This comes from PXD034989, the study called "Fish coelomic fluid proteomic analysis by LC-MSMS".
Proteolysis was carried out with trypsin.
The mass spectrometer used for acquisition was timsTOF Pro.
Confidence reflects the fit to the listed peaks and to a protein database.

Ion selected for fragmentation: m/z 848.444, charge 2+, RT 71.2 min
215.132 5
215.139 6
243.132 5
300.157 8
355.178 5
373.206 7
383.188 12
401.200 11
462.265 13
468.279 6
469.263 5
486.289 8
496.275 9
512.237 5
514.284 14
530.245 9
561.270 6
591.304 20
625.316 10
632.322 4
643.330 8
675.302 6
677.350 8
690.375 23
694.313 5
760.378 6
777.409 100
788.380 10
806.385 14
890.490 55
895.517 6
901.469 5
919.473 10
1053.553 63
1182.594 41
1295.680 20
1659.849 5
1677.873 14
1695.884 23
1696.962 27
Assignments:
462.265 → y4
591.304 → y5
690.375 → y6
777.409 → y7
890.490 → y8
1053.553 → y9
1182.594 → y10
1295.680 → y11
243.132 → b2
300.157 → b3
401.200 → b4
514.284 → b5
643.330 → b6
806.385 → b7
919.473 → b8
760.378 → y7-NH3
383.188 → b4-H2O
496.275 → b5-H2O
625.316 → b6-H2O
788.380 → b7-H2O
901.469 → b8-H2O
215.139 → a2
373.206 → a4
486.289 → a5
Best hit: LEGTLEYISVESSIR
Posterior probability: 99%
Could also be: none
Modified residues: none | Elemental formula: C74H122N18O27 | Calculated monoisotopic mass: 1694.8727 Da | Backbone bonds with an ion: 10 of 14 | Protein: Apolipoprotein Bb, tandem duplicate 1 (APOB, A0A674EIG2) | Protein positions: 3184-3198 | Measured neutral mass: 1694.873 Da | Stretches of unproven order: L1-E2, S12-R15